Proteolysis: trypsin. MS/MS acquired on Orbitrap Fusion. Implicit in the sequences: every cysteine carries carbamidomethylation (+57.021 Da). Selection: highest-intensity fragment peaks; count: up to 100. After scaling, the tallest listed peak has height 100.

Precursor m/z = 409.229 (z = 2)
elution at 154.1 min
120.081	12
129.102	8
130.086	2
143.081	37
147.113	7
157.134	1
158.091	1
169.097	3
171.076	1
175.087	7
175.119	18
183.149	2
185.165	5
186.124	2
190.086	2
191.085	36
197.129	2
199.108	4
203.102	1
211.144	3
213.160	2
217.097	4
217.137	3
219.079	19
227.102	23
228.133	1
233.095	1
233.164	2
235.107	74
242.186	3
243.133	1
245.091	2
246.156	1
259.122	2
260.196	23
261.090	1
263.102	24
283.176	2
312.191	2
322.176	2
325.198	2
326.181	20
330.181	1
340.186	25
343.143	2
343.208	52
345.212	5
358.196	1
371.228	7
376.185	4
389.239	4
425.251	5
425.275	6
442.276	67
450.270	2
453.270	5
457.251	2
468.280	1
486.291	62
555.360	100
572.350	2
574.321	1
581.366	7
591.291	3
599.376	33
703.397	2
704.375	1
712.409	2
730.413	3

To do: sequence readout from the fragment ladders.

The neutral mass calculated from the precursor m/z 409.229 and charge 2+ is 816.443 Da.

From a start of water plus a proton (19.018), the y ions read from the C-terminal end:
y1 175.119: +156.101 = R
y2 246.156: +71.037 = A
y3 343.208: +97.052 = P
y4 442.276: +99.068 = V
y5 555.360: +113.084 = L/I
Beyond the last y ion, up to the whole peptide (MH+): 262.09 = perhaps D + F, or M + M (order unknown)

The b ladder begins at 1.007 (a proton) and is read from the N-terminus:
b2 263.102: +262.095 = perhaps D + F, or M + M (order unknown)
b3 376.185: +113.083 = L/I

Result: <gap 262.095>LVPAR, incomplete where a mass is shown. L = Leu or Ile.

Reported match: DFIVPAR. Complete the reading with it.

The gap of 262.095 is DF, calculated 262.095.
Peptide mass: 816.449 Da (calculated).

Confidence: 90%
Peaks accounted for:
* 175.12 = y1+
* 246.16 = y2+
* 343.21 = y3+
* 442.28 = y4+
* 555.36 = y5+
* 263.10 = b2+
* 376.19 = b3+
* 158.09 = y1-NH3+
* 325.20 = y3-H2O+
* 326.18 = y3-NH3+
* 425.25 = y4-NH3+
* 245.09 = b2-H2O+
* 235.11 = a2+
* 169.10 = internal PA
* 185.17 = internal IV-CO
* 197.13 = internal VP
* 213.16 = internal IV
* 120.08 = Imm-F